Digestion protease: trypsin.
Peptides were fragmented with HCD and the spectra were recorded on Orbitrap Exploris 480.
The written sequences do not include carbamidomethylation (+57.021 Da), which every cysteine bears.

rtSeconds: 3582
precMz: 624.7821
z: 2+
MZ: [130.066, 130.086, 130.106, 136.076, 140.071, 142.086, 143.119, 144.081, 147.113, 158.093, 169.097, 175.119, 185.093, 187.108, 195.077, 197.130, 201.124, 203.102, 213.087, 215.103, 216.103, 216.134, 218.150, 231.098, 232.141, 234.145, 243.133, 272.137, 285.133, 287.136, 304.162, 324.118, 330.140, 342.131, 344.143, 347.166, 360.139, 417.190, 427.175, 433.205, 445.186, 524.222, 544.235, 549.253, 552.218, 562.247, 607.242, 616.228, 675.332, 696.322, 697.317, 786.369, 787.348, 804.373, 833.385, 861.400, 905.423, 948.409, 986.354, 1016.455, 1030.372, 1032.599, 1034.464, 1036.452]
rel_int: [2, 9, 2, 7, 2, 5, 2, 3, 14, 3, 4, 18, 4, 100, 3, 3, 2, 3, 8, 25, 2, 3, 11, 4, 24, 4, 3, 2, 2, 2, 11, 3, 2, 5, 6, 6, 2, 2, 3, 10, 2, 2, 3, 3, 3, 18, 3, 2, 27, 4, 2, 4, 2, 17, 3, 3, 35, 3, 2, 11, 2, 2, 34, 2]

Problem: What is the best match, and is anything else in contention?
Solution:
1. DVETELEEER - near certain

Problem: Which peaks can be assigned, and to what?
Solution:
187.11  a2
905.42  y7
1034.46  y8
675.33  y5
215.10  b2
562.25  y4
175.12  y1
804.37  y6
304.16  y2
1016.46  y8-H2O
433.21  y3
213.09  ET-H2O internal
344.14  b3
342.13  ETE-H2O internal
231.10  ET internal
786.37  y6-H2O
158.09  y1-NH3
243.13  EL internal
544.24  y4-H2O
203.10  ET-CO internal
216.10  b2 M+1
287.14  y2-NH3
787.35  y6-NH3
360.14  ETE internal

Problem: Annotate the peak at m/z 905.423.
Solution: m/z 905.423 represents y7, namely the last 7 residues (TELEEER), charge 1+.

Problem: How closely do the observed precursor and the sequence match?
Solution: The m/z calculates to 624.7831, so the error is -1.7 ppm.